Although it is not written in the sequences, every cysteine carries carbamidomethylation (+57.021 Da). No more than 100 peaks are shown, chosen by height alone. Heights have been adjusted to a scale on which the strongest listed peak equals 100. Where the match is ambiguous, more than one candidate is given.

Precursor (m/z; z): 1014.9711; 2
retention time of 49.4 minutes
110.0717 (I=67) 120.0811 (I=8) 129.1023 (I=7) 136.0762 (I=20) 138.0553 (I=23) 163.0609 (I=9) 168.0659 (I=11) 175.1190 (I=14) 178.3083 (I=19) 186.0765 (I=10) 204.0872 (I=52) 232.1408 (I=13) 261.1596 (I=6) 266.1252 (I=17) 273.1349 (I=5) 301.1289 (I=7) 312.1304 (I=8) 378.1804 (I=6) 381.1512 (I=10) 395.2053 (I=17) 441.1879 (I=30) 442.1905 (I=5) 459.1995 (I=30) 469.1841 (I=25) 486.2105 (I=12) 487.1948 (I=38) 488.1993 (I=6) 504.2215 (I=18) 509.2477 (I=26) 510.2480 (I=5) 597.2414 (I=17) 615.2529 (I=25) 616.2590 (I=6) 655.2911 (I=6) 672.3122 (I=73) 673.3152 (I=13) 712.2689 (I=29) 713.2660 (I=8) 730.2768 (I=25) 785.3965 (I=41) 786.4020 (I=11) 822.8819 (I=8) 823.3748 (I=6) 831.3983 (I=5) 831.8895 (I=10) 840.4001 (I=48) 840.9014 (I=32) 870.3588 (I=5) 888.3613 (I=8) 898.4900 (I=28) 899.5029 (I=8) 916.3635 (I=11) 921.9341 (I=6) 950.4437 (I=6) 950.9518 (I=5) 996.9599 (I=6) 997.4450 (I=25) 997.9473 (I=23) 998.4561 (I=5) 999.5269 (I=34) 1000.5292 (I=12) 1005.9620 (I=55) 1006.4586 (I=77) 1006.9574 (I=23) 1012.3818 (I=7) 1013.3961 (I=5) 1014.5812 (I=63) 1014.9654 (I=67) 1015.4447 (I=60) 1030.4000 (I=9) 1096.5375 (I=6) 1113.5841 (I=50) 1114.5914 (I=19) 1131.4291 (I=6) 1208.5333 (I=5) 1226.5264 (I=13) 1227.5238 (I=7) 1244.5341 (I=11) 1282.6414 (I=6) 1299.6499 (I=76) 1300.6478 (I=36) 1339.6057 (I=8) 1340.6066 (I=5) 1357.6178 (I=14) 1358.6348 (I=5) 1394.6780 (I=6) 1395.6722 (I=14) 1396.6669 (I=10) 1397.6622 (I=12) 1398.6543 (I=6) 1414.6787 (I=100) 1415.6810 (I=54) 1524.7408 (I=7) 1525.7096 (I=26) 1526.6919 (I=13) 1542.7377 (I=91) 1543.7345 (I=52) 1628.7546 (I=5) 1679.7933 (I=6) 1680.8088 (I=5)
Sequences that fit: no confident match

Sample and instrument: Proteolysis: trypsin. MS/MS on Orbitrap Fusion Lumos, fragmentation by HCD.